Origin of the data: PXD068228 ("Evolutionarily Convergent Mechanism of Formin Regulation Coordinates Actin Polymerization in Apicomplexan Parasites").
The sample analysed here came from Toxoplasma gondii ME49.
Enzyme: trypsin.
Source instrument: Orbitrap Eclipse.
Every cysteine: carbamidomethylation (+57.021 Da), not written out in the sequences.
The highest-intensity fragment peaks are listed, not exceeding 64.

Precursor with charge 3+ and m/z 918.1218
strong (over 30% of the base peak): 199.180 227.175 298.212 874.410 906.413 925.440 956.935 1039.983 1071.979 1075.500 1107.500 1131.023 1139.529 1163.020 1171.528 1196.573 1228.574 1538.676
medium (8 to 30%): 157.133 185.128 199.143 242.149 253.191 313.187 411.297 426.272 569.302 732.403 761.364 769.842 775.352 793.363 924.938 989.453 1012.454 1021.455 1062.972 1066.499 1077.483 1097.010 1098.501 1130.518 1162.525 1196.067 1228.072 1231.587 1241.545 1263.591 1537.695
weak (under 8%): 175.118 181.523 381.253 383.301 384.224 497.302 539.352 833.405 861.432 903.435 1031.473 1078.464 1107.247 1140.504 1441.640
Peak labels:
175.118 y(1) +R
732.403 y(7)
861.432 y(8) +E
793.363 y(13)++
906.413 y(15)++ +PE
956.935 y(16)++ +T
1021.455 y(17)++ +E
1071.979 y(18)++ +T
1107.500 y(19)++ +A
1171.528 y(20)++ +Q
1228.072 y(21)++ +L
1263.591 y(22)++ +A
227.175 b(2) +LL
298.212 b(3) +A
411.297 b(4) +L
539.352 b(5) +Q
761.364 y(13)-CH4SO++
874.410 y(15)-CH4SO++
924.938 y(16)-CH4SO++
989.453 y(17)-CH4SO++
1012.454 y(17)-H2O++
1039.983 y(18)-CH4SO++
1062.972 y(18)-H2O++
1075.500 y(19)-CH4SO++
1098.501 y(19)-H2O++
1139.529 y(20)-CH4SO++
1162.525 y(20)-H2O++
1163.020 y(20)-NH3++
1196.067 y(21)-CH4SO++
1231.587 y(22)-CH4SO++
1066.499 b(18)-NH3++
199.180 a(2)
383.301 a(4)
157.133 int. LA-CO
185.128 int. LA
242.149 int. LQ
313.187 int. ALQ
384.224 int. ALQA
426.272 int. LALQ
925.440 y(16)-CH4SO++ isotope
1196.573 y(21)-CH4SO++ isotope
1228.574 y(21)++ isotope
Best candidate: LLALQATETPEYREM(+15.99)EEQLSAASR
P(correct): 99%
Mods: oxidation on M15 | Calculated monoisotopic mass: 2751.3385 Da | Bonds covered: 12 of 23 | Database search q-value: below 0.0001 | Neutral mass: 2751.344 Da | Stretches of unproven order: P10-E11, Y12-E16, Q18-S23